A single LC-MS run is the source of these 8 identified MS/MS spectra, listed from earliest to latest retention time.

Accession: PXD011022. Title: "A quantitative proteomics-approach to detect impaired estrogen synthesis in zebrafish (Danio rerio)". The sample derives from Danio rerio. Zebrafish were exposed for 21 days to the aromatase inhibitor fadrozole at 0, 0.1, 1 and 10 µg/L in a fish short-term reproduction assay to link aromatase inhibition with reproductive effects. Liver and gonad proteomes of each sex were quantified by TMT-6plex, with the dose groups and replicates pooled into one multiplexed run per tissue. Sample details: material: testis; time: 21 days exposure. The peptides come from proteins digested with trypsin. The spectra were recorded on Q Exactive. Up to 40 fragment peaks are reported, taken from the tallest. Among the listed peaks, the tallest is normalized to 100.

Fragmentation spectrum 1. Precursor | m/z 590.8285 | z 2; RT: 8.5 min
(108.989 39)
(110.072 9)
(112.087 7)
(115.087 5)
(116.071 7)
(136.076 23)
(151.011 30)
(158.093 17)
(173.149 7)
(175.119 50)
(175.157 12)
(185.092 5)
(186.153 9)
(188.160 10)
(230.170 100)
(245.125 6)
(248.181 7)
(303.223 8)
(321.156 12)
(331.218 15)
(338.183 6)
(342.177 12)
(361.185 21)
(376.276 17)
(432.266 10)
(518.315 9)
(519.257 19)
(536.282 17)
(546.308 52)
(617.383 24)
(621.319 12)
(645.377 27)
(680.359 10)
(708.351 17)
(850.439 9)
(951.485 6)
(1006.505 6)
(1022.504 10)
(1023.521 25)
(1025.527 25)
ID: [TMT6plex]-TTNVPTYR - very high, 99%
Monoisotopic mass: 1179.6451 Da
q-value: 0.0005
Assigned peaks:
175.119 → y_1
338.183 → y_2
536.282 → y_4
850.439 → y_7
331.218 → b_1
432.266 → b_2
546.308 → b_3
645.377 → b_4
158.093 → y_1-NH3
321.156 → y_2-NH3
519.257 → y_4-NH3
303.223 → a_1
518.315 → a_3
617.383 → a_4
112.087 → immonium R-NH3
136.076 → immonium Y
230.170 → cleaved tag

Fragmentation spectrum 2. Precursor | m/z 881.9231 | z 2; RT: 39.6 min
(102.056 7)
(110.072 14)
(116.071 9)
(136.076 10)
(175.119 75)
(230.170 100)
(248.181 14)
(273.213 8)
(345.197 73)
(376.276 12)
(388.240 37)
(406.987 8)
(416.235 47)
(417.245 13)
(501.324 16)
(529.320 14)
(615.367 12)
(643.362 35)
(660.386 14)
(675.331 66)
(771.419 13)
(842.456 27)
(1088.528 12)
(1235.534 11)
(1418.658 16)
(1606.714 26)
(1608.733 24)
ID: [TMT6plex]-DALNQAMDEELER - very high, 99%
Monoisotopic mass: 1761.8406 Da
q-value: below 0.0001
Assigned peaks:
175.119 → y_1
417.245 → y_3
675.331 → y_5
1418.658 → y_12
345.197 → b_1
416.235 → b_2
529.320 → b_3
643.362 → b_4
771.419 → b_5
842.456 → b_6
1088.528 → b_8
388.240 → a_2
501.324 → a_3
615.367 → a_4
102.056 → immonium E
230.170 → cleaved tag

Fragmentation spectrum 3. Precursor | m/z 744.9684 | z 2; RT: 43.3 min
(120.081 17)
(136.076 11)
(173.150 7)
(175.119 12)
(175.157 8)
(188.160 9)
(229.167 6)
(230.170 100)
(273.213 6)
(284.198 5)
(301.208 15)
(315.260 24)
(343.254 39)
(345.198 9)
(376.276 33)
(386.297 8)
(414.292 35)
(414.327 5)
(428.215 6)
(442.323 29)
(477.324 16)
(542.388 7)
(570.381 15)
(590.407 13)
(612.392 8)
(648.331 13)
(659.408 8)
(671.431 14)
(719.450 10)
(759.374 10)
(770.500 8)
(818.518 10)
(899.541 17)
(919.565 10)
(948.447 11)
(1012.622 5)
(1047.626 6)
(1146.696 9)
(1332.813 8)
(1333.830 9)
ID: [TMT6plex]-LVQTVELTK[TMT6plex] - very high, 99%
Monoisotopic mass: 1487.9329 Da
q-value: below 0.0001
Assigned peaks:
376.276 → y_1
477.324 → y_2
590.407 → y_3
719.450 → y_4
818.518 → y_5
919.565 → y_6
1047.626 → y_7
1146.696 → y_8
343.254 → b_1
442.323 → b_2
570.381 → b_3
671.431 → b_4
770.500 → b_5
899.541 → b_6
1012.622 → b_7
315.260 → a_1
414.327 → a_2
542.388 → a_3
230.170 → cleaved tag

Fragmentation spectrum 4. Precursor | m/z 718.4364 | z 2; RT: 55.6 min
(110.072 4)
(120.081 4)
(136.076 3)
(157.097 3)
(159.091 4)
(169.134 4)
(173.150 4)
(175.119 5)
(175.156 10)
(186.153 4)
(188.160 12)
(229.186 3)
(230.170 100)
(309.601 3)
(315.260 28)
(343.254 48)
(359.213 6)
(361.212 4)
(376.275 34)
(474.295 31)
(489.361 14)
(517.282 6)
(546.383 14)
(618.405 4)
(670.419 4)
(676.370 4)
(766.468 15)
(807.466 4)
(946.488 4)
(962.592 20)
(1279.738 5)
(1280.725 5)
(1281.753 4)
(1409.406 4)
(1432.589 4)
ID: [TMT6plex]-LMPVGYGIK[TMT6plex] - very high, 99%
Monoisotopic mass: 1434.8674 Da
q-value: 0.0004
Assigned peaks:
376.275 → y_1
489.361 → y_2
546.383 → y_3
766.468 → y_5
962.592 → y_7
343.254 → b_1
474.295 → b_2
670.419 → b_4
315.260 → a_1
157.097 → int. VG
136.076 → immonium Y
230.170 → cleaved tag

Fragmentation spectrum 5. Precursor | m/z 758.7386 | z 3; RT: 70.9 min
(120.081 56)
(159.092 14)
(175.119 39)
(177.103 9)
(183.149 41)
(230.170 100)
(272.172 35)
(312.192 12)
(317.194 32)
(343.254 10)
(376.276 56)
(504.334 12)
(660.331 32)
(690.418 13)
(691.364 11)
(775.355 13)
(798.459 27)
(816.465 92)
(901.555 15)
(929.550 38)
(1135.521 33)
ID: [TMT6plex]-ILSESGLPITSATDLDDAAR - high, 90%
Monoisotopic mass: 2273.1954 Da
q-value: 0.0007
Assigned peaks:
175.119 → y_1
317.194 → y_3
660.331 → y_6
775.355 → y_7
1135.521 → y_11
343.254 → b_1
816.465 → b_6
929.550 → b_7
798.459 → b_6-H2O
901.555 → a_7
312.192 → int. PIT
230.170 → cleaved tag

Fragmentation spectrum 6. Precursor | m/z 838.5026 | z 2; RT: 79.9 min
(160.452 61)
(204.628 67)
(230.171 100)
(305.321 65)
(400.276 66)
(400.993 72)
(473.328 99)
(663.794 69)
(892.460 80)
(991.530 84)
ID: [TMT6plex]-GITFEDVVIPK[TMT6plex] - high, 90%
Monoisotopic mass: 1674.9962 Da
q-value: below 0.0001
Assigned peaks:
473.328 → y_2
400.276 → b_2
892.460 → b_6
991.530 → b_7
230.171 → cleaved tag

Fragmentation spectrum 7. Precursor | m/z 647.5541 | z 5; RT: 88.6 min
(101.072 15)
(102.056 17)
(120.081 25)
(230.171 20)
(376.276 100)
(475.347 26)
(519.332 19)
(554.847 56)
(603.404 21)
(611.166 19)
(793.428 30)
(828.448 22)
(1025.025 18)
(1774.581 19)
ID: [TMT6plex]-QK[TMT6plex]PAPGAMSEEAMLQISAGFQQVK[TMT6plex] - high, 90%
Monoisotopic mass: 3232.7557 Da
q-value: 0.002
Assigned peaks:
376.276 → y_1
475.347 → y_2
603.404 → y_3
519.332 → b_6++
554.847 → b_7++
828.448 → b_12++
101.072 → immonium Q
102.056 → immonium E
120.081 → immonium F
230.171 → cleaved tag

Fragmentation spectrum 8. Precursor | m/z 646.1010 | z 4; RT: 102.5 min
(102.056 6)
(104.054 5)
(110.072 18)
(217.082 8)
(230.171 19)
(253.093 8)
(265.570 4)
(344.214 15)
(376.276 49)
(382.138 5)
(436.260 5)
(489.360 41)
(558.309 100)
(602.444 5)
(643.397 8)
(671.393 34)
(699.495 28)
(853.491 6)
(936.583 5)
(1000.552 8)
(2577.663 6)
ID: [TMT6plex]-NVDLLSEMLQEHDEPILK[TMT6plex] - high, 90%
Monoisotopic mass: 2580.3875 Da
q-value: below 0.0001
Assigned peaks:
376.276 → y_1
489.360 → y_2
602.444 → y_3
699.495 → y_4
344.214 → b_1
558.309 → b_3
671.393 → b_4
1000.552 → b_7
853.491 → b_6-H2O
643.397 → a_4
217.082 → int. SE
253.093 → int. HD
382.138 → int. EHD
102.056 → immonium E
104.054 → immonium M
110.072 → immonium H
230.171 → cleaved tag